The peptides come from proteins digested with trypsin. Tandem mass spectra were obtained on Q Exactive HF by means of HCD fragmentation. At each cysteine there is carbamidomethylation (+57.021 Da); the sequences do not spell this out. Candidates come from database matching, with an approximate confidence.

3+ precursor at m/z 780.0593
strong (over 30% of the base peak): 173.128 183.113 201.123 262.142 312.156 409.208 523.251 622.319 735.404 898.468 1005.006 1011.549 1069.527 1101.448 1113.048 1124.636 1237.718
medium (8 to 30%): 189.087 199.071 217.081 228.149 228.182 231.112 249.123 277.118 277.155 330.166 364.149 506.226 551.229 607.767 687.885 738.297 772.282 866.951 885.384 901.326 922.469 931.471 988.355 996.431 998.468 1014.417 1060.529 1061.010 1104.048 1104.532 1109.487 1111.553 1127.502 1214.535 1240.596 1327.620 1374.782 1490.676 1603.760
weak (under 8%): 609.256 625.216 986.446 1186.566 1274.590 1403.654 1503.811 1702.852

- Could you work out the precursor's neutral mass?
  Applying (m/z − 1.00728) × 3 yields 2337.156 Da.

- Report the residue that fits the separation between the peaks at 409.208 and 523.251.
  Delta = 114.043; match: asparagine (N) (residue mass 114.043).

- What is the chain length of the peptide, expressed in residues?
  Peptide length = 19 residues.

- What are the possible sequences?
  ISEFENDEHIILYLVNFDK (prob. 0.99)

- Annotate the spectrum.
  262.142  y2
409.208  y3
523.251  y4
622.319  y5
735.404  y6
898.468  y7
1011.549  y8
1124.636  y9
1237.718  y10
1374.782  y11
1503.811  y12
866.951  y14++
931.471  y15++
1005.006  y16++
1069.527  y17++
1113.048  y18++
201.123  b2
330.166  b3
1101.448  b9
551.229  b9++
1214.535  b10
607.767  b10++
1327.620  b11
1603.760  b13
506.226  y4-NH3
922.469  y15-H2O++
1060.529  y17-H2O++
1061.010  y17-NH3++
1104.048  y18-H2O++
1104.532  y18-NH3++
183.113  b2-H2O
312.156  b3-H2O
173.128  a2
189.087  int. SE-CO
199.071  int. SE-H2O
217.081  int. SE
249.123  int. EF-CO
277.118  int. EF
277.155  int. LY
364.149  int. SEF

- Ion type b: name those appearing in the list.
  b2, b3, b9, b10, b11 and b13.

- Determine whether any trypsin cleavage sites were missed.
  No missed sites.

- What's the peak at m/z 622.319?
  That peak, m/z 622.319, is y5: the last 5 residues (VNFDK), charge 1+.